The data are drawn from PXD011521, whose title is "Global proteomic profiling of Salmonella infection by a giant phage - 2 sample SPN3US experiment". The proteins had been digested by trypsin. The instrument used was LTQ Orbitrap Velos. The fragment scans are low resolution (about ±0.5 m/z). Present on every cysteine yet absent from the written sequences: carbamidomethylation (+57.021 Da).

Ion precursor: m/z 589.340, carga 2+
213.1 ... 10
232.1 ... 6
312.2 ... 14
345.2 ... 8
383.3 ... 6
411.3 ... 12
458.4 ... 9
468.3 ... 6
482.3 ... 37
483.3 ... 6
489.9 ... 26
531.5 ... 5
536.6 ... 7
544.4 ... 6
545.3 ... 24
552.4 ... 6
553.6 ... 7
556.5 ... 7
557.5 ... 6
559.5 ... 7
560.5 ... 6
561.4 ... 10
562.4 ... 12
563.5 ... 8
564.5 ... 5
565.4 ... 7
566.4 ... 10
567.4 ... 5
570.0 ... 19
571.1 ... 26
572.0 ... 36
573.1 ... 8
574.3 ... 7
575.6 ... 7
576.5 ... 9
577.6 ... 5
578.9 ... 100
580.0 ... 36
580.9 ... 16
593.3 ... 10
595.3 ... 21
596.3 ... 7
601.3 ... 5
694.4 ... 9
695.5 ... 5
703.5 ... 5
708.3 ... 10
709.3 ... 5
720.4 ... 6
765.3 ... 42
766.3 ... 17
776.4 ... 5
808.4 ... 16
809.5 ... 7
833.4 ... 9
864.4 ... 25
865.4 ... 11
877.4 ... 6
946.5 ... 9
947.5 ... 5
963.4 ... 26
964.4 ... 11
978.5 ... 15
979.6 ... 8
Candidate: AQGLNVHLIGR
Probability: 99%
Mods: none
Theoretical neutral mass: 1176.6727 Da
Matched intensity: 21%
Backbone bonds with an ion: 7 of 10
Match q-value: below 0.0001
Peak labels:
- 232.1: y2+
- 345.2: y3+
- 458.4: y4+
- 489.9: y9++
- 565.4: b6-H2O+
- 595.3: y5+
- 596.3: y5+ isotope
- 694.4: y6+
- 695.5: y6+ isotope
- 703.5: b7-NH3+
- 720.4: b7+
- 808.4: y7+
- 809.5: y7+ isotope
- 833.4: b8+
- 946.5: b9+
- 947.5: b9+ isotope
- 978.5: y9+
- 979.6: y9+ isotope